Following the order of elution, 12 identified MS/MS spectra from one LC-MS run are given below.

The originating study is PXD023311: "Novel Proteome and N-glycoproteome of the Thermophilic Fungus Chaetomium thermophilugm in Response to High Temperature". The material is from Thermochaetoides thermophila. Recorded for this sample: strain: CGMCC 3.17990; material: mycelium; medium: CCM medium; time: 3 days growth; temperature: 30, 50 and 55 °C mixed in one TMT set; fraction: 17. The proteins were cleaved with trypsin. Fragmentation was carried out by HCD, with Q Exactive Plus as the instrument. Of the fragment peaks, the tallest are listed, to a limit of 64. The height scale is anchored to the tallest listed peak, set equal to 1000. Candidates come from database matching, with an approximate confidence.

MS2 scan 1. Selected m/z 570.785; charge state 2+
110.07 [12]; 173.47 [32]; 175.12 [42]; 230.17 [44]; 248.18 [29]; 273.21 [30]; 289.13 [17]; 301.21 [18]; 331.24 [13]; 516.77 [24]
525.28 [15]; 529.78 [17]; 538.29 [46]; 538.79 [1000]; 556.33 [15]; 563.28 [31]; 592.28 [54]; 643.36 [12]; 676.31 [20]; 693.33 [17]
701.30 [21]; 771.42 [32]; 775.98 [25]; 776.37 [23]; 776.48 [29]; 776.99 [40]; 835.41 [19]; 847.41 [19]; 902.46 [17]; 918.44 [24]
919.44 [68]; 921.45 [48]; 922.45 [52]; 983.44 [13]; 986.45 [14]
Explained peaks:
175.12: y1
592.28: y5
693.33: y6
301.21: b1
835.41: b6
289.13: y2-NH3
676.31: y6-NH3
776.37: y7-CH4SO
556.33: b4-CH4SO
643.36: b5-CH4SO
771.42: b6-CH4SO
902.46: b7-CH4SO
273.21: a1
538.79: precursor-CH4SO++
230.17: whole tag
Call: [TMT6plex]-AM[Oxidation]TASQMR
Est. probability: 90%

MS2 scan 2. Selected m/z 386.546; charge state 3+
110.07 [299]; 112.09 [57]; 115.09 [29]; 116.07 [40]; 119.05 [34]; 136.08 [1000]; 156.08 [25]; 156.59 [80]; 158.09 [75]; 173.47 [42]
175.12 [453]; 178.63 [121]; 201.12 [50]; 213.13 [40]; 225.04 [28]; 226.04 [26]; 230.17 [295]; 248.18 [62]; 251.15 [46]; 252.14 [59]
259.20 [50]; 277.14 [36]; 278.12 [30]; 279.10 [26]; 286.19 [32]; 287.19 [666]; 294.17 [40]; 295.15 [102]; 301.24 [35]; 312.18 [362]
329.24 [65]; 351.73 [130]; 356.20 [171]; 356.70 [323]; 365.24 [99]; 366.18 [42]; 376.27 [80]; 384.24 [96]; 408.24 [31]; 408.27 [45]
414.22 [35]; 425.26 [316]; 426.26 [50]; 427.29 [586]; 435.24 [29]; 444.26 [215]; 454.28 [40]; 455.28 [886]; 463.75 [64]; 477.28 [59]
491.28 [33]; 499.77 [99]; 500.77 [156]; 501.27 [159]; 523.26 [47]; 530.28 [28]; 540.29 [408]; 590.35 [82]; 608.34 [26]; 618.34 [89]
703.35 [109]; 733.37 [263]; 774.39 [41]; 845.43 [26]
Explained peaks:
175.12: y1
312.18: y2
156.59: y2++
425.26: y3
213.13: y3++
540.29: y4
703.35: y5
774.39: y6
287.19: b1
384.24: b2
455.28: b3
618.34: b4
733.37: b5
158.09: y1-NH3
294.17: y2-H2O
295.15: y2-NH3
408.24: y3-NH3
523.26: y4-NH3
259.20: a1
427.29: a3
590.35: a4
251.15: int(IH)
279.10: int(YD)
366.18: int(DIH)
110.07: immonium H
112.09: immonium R-NH3
136.08: immonium Y
230.17: whole tag
Call: [TMT6plex]-GPAYDIHR
Est. probability: 99%

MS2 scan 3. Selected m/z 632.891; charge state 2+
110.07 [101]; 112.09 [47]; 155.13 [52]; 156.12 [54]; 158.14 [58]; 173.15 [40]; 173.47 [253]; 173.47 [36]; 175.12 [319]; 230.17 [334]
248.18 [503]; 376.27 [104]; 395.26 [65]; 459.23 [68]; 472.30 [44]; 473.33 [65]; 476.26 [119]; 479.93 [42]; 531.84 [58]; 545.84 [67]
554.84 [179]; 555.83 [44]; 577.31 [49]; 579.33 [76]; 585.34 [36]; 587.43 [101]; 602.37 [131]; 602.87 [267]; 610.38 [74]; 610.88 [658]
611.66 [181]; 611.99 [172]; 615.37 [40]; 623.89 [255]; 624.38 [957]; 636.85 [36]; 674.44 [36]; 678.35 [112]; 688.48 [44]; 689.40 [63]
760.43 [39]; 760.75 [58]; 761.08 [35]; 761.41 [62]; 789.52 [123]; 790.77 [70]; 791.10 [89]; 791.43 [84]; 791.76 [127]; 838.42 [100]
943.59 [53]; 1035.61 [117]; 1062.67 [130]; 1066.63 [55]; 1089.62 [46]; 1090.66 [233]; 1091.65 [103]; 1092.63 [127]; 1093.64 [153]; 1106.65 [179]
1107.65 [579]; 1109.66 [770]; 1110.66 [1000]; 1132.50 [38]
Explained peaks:
175.12: y1
476.26: y4
577.31: y5
678.35: y6
587.43: b1
688.48: b2
789.52: b3
943.59: b5
472.30: b5++
1090.66: b6
545.84: b6++
459.23: y4-NH3
1062.67: a6
623.89: precursor-H2O++
624.38: precursor-NH3++
112.09: immonium R-NH3
230.17: whole tag
Call: [TMT6plex]-K[TMT6plex]TTPGFR
Est. probability: 95%

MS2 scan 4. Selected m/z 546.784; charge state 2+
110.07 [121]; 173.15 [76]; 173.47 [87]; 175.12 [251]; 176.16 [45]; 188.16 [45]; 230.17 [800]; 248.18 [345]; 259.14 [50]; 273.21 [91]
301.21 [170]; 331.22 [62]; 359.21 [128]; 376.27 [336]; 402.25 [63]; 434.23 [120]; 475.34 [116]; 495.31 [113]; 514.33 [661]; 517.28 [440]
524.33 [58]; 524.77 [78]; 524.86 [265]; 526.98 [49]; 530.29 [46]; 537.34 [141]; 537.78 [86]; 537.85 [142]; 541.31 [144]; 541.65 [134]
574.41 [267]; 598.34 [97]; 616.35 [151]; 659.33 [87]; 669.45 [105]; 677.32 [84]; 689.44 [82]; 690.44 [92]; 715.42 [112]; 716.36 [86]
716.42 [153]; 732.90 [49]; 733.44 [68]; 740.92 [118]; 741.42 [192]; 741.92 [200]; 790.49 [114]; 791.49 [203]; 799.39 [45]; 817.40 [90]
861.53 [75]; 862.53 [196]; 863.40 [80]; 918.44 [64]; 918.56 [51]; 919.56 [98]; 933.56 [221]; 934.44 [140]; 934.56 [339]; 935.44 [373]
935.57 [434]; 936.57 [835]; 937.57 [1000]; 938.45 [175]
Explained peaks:
175.12: y1
434.23: y4
677.32: y6
530.29: b2
659.33: b3
716.36: b4
817.40: b5
259.14: y2-NH3
799.39: b5-H2O
537.78: precursor-H2O++
230.17: whole tag
Call: [TMT6plex]-WNEGTTR
Est. probability: 90%

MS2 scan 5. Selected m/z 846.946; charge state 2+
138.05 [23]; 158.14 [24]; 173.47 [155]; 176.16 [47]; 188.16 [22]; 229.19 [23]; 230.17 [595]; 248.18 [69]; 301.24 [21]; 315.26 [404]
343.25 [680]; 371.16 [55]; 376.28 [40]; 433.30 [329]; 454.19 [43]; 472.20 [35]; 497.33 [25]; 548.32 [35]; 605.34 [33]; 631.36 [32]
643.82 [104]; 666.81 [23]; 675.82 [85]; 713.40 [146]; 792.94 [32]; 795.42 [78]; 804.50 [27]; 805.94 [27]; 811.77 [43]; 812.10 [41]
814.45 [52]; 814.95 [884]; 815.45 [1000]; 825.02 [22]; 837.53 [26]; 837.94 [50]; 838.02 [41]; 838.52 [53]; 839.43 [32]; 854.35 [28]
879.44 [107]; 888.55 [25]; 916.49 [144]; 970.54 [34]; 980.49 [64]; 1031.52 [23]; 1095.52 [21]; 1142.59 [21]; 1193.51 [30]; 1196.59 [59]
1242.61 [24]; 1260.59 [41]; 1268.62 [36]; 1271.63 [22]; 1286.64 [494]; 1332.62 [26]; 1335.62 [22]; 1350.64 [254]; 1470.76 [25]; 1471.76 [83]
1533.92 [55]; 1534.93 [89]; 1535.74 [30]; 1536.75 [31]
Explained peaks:
376.28: y1
433.30: y2
548.32: y3
879.44: y6
980.49: y7
1095.52: y8
1350.64: y11
675.82: y11++
343.25: b1
497.33: b3
713.40: b5
814.45: b6
1260.59: b10
631.36: y4-CH4SO
815.45: y6-CH4SO
916.49: y7-CH4SO
1031.52: y8-CH4SO
1286.64: y11-CH4SO
1332.62: y11-H2O
643.82: y11-CH4SO++
666.81: y11-H2O++
1196.59: b10-CH4SO
315.26: a1
814.95: precursor-CH4SO++
837.94: precursor-H2O++
371.16: int(PGTD)
472.20: int(PGTDT)
230.17: whole tag
Call: [TMT6plex]-IPGTDTPSM[Oxidation]DGK[TMT6plex]
Est. probability: 99%

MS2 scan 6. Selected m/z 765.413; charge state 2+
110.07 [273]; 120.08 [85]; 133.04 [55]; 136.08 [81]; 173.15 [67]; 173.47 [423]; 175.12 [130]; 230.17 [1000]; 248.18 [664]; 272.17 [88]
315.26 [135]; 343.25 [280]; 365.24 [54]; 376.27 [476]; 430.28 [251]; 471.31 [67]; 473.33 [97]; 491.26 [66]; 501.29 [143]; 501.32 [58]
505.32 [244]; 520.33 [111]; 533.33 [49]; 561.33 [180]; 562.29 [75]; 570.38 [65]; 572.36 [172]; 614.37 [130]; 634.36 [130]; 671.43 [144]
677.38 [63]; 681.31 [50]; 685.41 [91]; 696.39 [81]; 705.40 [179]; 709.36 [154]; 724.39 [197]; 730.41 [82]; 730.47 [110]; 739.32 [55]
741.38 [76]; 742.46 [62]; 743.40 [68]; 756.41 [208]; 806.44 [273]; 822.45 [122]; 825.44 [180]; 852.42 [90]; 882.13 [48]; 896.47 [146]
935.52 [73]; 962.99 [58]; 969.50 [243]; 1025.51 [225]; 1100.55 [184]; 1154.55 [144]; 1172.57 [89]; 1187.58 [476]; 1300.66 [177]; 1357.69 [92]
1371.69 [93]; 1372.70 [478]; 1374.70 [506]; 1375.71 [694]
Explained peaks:
376.27: y1
505.32: y2
634.36: y3
705.40: y4
806.44: y5
969.50: y6
1100.55: y7
1187.58: y8
343.25: b1
430.28: b2
561.33: b3
724.39: b4
825.44: b5
896.47: b6
1025.51: b7
1154.55: b8
315.26: a1
533.33: a3
696.39: a4
756.41: precursor-H2O++
136.08: immonium Y
230.17: whole tag
Call: [TMT6plex]-LSMYTAEEK[TMT6plex]
Est. probability: 99%

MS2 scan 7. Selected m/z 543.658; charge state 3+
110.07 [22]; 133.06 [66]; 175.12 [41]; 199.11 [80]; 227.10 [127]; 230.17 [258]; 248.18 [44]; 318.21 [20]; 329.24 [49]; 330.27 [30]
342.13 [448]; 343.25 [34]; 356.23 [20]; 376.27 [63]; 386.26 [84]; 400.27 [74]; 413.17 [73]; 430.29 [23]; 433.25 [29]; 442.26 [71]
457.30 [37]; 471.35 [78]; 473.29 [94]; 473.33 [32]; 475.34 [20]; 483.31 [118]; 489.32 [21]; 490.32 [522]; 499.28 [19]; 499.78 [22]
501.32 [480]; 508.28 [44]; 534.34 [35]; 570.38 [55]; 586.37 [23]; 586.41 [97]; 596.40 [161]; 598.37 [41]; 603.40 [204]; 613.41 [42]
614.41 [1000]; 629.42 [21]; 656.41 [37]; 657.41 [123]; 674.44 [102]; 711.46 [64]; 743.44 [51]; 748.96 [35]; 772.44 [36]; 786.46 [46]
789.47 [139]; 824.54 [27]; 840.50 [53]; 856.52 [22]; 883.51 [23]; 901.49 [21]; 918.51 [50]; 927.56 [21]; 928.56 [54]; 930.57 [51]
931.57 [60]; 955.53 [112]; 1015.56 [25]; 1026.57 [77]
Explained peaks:
133.06: y1
490.32: y2
603.40: y3
674.44: y4
789.47: y5
918.51: y6
1015.56: y7
508.28: y7++
329.24: b1
400.27: b2
501.32: b3
614.41: b4
711.46: b5
840.50: b6
955.53: b7
1026.57: b8
748.96: b10++
473.29: y2-NH3
586.37: y3-NH3
657.41: y4-NH3
772.44: y5-NH3
901.49: y6-NH3
499.28: y7-H2O++
483.31: b3-H2O
596.40: b4-H2O
473.33: a3
586.41: a4
199.11: int(PE-CO)
227.10: int(PE)
342.13: int(PED)
413.17: int(PEDA)
471.35: int(LK[TMT6plex])
883.51: int(PEDALK[TMT6plex])
230.17: whole tag
499.78: y7-H2O++ isotope
Call: [TMT6plex]-VATLPEDALK[TMT6plex]N
Est. probability: 99%
Probable co-eluting peptide: [TMT6plex]-LSPALLSR, 2+, precursor 543.35. Ions: y1 175.12, b2 430.29, b4 598.37, y6 656.41, y7 743.44, b6 824.54

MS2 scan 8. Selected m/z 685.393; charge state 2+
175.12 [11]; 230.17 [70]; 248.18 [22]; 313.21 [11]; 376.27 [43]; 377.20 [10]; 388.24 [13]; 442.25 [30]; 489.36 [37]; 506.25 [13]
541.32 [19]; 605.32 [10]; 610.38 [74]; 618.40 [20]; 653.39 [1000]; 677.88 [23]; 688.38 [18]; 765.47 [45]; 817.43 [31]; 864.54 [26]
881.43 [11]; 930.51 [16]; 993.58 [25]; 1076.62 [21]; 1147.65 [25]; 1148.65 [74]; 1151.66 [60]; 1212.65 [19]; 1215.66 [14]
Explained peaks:
376.27: y1
489.36: y2
618.40: y3
765.47: y4
864.54: y5
993.58: y6
377.20: b1
506.25: b2
605.32: b3
881.43: b5
442.25: b2-CH4SO
541.32: b3-CH4SO
688.38: b4-CH4SO
817.43: b5-CH4SO
930.51: b6-CH4SO
653.39: precursor-CH4SO++
230.17: whole tag
Call: [TMT6plex]-M[Oxidation]EVFELK[TMT6plex]
Est. probability: 90%

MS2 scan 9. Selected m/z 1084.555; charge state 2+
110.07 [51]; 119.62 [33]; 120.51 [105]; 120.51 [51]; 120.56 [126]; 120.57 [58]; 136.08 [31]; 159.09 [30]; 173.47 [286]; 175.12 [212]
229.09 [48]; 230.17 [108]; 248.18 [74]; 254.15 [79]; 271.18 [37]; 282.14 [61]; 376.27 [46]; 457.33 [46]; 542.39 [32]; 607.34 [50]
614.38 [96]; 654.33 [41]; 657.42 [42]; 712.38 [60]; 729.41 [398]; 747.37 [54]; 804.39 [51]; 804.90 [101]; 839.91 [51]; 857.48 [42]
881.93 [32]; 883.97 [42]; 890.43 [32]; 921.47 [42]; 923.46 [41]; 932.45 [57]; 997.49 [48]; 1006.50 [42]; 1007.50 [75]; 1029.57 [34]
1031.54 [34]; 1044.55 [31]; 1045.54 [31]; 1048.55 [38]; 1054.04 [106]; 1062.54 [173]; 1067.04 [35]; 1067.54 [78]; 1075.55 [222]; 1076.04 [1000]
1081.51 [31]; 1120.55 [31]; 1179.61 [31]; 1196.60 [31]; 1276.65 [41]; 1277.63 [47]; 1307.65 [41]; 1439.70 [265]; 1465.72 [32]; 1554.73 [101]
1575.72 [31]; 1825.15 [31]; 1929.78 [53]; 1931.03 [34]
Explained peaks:
175.12: y1
1120.55: y9
1276.65: y11
1439.70: y12
1554.73: y13
614.38: b3
729.41: b4
1048.55: b7
1179.61: b8
1307.65: b9
654.33: b9++
747.37: b10++
804.39: b11++
839.91: b12++
890.43: b13++
997.49: b15++
271.18: y2-NH3
712.38: b4-NH3
932.45: b6-NH3
881.93: b13-NH3++
1075.55: precursor-H2O++
1076.04: precursor-NH3++
136.08: immonium Y
159.09: immonium W
230.17: whole tag
Call: [TMT6plex]-LRDDYGVMQWNATTLR
Est. probability: 99%

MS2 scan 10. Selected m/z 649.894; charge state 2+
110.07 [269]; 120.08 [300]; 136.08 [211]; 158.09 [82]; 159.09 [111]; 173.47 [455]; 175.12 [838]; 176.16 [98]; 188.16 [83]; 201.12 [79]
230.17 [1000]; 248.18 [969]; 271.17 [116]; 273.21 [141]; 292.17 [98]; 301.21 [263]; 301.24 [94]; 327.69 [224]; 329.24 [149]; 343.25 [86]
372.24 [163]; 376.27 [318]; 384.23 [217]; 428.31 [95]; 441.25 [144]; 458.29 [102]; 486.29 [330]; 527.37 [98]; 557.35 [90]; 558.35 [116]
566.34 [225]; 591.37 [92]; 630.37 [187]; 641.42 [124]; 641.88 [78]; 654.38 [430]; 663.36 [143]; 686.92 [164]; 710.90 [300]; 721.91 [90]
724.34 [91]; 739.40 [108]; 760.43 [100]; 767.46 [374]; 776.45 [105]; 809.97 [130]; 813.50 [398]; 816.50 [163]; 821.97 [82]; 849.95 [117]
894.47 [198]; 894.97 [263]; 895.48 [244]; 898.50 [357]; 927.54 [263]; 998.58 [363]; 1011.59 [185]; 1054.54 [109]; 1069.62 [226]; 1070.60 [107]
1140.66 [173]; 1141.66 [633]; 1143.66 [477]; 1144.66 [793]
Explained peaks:
175.12: y1
813.50: y7
927.54: y8
998.58: y9
301.21: b1
372.24: b2
486.29: b3
654.38: b5
767.46: b6
898.50: b7
1011.59: b8
158.09: y1-NH3
271.17: y2-NH3
273.21: a1
458.29: a3
230.17: whole tag
Call: [TMT6plex]-AANPAIMLLR
Est. probability: 99%

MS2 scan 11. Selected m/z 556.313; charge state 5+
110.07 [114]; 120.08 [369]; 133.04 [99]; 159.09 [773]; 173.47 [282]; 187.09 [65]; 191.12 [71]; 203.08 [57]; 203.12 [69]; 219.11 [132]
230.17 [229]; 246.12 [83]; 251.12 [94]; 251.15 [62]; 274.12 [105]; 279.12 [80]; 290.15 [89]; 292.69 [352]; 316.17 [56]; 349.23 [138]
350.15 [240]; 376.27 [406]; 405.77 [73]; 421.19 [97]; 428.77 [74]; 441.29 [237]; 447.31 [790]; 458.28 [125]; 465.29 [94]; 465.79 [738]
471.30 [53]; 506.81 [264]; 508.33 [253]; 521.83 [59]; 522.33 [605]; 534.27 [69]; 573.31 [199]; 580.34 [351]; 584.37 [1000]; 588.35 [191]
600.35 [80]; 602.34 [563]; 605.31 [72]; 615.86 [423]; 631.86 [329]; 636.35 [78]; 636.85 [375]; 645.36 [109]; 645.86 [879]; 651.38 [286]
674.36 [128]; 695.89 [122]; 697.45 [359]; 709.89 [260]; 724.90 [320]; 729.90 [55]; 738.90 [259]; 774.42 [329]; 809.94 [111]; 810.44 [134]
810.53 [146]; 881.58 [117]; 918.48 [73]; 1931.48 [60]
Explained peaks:
376.27: y1
447.31: y2
584.37: y3
292.69: y3++
697.45: y4
349.23: y4++
405.77: y5++
881.58: y6
441.29: y6++
506.81: y7++
580.34: y8++
615.86: y9++
651.38: y10++
458.28: b2
573.31: b3
465.79: b4++
522.33: b5++
602.34: b6++
645.86: b7++
738.90: b8++
774.42: b9++
809.94: b10++
636.85: b7-H2O++
729.90: b8-H2O++
191.12: int(AF-CO)
203.08: int(MA)
219.11: int(AF)
246.12: int(SW-CO)
251.12: int(FM-CO)
251.15: int(LH)
274.12: int(SW)
279.12: int(FM)
290.15: int(AAF)
316.17: int(MAL)
350.15: int(AFM)
421.19: int(AAFM)
110.07: immonium H
120.08: immonium F
133.04: immonium C(cam)
159.09: immonium W
230.17: whole tag
810.44: b10++ isotope
Call: [TMT6plex]-IDDK[TMT6plex]LC[Carbamidomethyl]SWAAFMALLHAK[TMT6plex]
Est. probability: 99%

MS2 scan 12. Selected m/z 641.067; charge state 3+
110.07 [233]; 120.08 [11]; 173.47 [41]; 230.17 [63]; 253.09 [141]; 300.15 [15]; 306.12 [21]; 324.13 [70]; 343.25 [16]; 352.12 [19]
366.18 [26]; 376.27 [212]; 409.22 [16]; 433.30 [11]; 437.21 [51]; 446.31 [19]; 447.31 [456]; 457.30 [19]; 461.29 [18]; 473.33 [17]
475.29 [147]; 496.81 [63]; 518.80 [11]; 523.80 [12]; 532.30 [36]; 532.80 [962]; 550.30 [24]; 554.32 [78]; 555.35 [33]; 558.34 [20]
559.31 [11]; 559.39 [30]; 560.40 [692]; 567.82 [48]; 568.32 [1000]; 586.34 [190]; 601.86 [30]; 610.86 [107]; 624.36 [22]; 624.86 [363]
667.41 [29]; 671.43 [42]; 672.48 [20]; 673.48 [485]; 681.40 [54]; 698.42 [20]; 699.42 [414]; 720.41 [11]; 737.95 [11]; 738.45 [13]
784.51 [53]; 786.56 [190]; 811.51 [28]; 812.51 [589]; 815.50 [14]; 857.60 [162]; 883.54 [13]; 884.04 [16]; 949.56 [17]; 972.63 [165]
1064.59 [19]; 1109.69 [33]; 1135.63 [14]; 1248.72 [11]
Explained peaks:
376.27: y1
447.31: y2
560.40: y3
673.48: y4
786.56: y5
857.60: y6
972.63: y7
1109.69: y8
555.35: y8++
343.25: b1
457.30: b2
586.34: b3
699.42: b4
812.51: b5
949.56: b6
475.29: b6++
1064.59: b7
532.80: b7++
1135.63: b8
568.32: b8++
1248.72: b9
624.86: b9++
681.40: b10++
737.95: b11++
523.80: b7-H2O++
559.31: b8-H2O++
558.34: a3
671.43: a4
784.51: a5
253.09: int(HD)
300.15: int(DAL)
324.13: int(HDA)
366.18: int(IHD)
437.21: int(IHDA)
110.07: immonium H
230.17: whole tag
738.45: b11++ isotope
Call: [TMT6plex]-LNELIHDALILAK[TMT6plex]
Est. probability: 99%